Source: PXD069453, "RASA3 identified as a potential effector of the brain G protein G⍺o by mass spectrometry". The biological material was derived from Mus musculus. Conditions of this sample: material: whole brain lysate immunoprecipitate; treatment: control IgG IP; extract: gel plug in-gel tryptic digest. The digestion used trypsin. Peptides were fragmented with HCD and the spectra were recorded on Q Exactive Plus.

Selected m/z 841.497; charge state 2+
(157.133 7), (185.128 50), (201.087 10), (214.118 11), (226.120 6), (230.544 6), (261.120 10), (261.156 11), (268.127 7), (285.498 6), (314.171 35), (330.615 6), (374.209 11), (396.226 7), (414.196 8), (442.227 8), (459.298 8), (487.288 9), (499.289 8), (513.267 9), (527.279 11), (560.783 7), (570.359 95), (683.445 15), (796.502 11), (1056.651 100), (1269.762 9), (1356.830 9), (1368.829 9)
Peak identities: 157.133: a2, 185.128: b2, 201.087: internal AE, 214.118: internal VN, 261.156: y2, 314.171: b3, 374.209: internal PYL, 487.288: internal PYLL, 499.289: a6, 527.279: b6, 570.359: y5, 683.445: y6, 1056.651: y9, 1269.762: y12, 1368.829: y13
Leading candidate: IAEVGGVPYLLPLVNK, probability 99%
Modified residues: none
Molecular formula: C80H132N18O21
Calculated monoisotopic mass: 1680.9814 Da
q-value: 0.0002